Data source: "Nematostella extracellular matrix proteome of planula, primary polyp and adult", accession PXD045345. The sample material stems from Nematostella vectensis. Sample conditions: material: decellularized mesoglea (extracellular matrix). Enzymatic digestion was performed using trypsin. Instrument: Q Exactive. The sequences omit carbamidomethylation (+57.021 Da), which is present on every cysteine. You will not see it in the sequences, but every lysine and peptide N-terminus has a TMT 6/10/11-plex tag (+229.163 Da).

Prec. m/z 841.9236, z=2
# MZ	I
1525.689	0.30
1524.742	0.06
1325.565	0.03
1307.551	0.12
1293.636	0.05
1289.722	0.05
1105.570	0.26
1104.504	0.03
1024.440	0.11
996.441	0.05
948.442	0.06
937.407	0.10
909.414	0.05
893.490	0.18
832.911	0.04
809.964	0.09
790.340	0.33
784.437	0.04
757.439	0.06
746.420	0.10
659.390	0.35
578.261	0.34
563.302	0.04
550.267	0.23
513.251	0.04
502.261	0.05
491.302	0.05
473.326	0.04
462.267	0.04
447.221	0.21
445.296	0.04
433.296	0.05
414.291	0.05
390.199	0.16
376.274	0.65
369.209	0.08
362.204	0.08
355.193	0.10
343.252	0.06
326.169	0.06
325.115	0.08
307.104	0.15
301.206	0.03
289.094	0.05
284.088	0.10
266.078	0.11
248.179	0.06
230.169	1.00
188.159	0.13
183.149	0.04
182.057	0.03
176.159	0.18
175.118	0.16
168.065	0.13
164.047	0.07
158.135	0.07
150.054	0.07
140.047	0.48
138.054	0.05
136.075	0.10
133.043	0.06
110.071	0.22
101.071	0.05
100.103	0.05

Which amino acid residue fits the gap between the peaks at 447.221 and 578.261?
Difference 131.040, in line with methionine (M) (residue mass 131.040).

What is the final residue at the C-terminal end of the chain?
Lysine, i.e. K.

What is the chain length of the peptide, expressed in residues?
Length: 11 residues.

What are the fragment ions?
ion	m/z
intact tag	230.169
y1	376.274
y4	659.390
b3	578.261
b5	790.340
y8	1105.570
a3	550.267
b2	447.221
y6	893.490
b1	390.199
b10	1307.551
b7	1024.440
b6	937.407
y5	746.420
a1	362.204
Imm-C(cam)	133.043
y10	1293.636
y2	491.302
a6	909.414
a7	996.441
precursor-H2O++	832.911

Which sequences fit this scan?
- CGMPDFSPADK | high, 90%

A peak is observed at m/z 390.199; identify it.
Peak at m/z 390.199, assigned b1: the first residue (C), charge 1+.

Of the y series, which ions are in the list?
y1, y2, y4, y5, y6, y8 and y10.

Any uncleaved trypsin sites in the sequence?
No.